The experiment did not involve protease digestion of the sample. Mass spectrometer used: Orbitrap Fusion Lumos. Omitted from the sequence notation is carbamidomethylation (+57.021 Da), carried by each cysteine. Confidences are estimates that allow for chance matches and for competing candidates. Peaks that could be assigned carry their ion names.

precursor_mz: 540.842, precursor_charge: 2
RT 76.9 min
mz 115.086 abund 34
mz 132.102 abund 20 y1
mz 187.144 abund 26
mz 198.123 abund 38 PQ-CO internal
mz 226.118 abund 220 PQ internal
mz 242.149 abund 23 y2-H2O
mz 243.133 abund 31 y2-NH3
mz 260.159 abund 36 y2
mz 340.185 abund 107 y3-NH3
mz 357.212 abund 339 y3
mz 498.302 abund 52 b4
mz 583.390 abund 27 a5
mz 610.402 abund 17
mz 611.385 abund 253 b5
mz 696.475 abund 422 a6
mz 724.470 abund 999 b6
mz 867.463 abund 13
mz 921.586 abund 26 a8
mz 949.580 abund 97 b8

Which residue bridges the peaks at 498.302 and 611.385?
The distance between the peaks is 113.083, which fits the residue mass of leucine or isoleucine (L/I), 113.084.

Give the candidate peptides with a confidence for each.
{"RVLELIPQI": 0.99}

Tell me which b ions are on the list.
b4, b5, b6 and b8.

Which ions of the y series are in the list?
y1, y2 and y3.